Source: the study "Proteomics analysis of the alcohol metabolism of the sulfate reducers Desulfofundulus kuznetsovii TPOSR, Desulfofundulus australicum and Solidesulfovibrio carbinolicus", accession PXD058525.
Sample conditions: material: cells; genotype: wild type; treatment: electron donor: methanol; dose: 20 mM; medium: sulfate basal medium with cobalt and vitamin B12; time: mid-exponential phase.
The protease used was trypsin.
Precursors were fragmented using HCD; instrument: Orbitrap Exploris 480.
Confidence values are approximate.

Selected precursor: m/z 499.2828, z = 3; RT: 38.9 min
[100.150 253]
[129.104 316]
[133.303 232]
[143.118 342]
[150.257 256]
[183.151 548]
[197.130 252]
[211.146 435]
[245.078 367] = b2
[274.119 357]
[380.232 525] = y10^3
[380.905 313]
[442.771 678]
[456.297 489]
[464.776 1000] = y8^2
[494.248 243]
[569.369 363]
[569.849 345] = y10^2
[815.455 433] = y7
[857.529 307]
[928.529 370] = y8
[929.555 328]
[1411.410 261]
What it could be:
- EDIPILAAHFLTR, probability 90%
Mods: none
Calculated mass: 1494.8195 Da
Backbone bonds with an ion: 4 of 12
Protein: Sigma-54-dependent Fis family transcriptional regulator (C3Y92_19785, A0A4P6HPX4)
Observed mass: 1494.827 Da
Order not shown by the fragments: E1-D2, P4-I5, A7-R13